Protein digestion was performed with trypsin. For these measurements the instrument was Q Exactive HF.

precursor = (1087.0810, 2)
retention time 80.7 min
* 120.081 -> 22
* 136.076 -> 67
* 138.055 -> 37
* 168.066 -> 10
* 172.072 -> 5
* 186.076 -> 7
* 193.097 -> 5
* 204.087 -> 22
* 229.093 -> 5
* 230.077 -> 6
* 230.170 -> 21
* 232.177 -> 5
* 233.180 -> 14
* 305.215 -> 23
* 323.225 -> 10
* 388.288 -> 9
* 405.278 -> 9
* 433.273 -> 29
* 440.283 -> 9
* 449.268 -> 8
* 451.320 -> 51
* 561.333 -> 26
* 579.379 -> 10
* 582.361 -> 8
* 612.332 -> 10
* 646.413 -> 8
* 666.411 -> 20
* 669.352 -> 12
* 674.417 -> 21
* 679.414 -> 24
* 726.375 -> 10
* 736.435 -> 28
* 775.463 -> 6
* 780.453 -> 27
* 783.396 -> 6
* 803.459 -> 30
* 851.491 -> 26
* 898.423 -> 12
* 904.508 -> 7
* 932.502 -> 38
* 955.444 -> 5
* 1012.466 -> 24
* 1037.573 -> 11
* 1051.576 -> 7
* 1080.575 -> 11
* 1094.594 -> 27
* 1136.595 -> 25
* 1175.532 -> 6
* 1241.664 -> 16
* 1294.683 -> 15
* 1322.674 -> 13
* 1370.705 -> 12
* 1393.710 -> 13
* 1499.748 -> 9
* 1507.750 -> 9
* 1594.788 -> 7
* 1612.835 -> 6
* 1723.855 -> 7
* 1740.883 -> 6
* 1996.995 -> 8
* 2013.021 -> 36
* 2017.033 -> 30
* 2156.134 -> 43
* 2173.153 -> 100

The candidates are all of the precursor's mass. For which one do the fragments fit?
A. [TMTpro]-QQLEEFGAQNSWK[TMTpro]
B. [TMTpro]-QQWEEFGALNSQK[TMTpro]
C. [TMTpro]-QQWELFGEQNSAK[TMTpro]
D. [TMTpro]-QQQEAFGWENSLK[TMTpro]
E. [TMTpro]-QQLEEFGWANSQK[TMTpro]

E
Matched b and y fragment ions: 14 for A, 11 for B, 9 for C, 5 for D and 22 for E.

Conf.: 99%
Peak labels: 120.081 [imm. F], 305.215 [intact tag], 405.278 [a(1)], 433.273 [b(1)], 451.320 [y(1)], 561.333 [b(2)], 579.379 [y(2)], 612.332 [y(8)-H2O++], 666.411 [y(3)], 674.417 [b(3)], 775.463 [a(4)], 780.453 [y(4)], 803.459 [b(4)], 851.491 [y(5)], 904.508 [a(5)], 932.502 [b(5)], 1037.573 [y(6)], 1094.594 [y(7)], 1136.595 [b(7)], 1241.664 [y(8)], 1294.683 [a(8)], 1322.674 [b(8)], 1370.705 [y(9)], 1393.710 [b(9)], 1499.748 [y(10)], 1507.750 [b(10)], 1594.788 [b(11)], 1612.835 [y(11)], 1723.855 [y(12)-NH3], 1740.883 [y(12)], 2173.153 [p]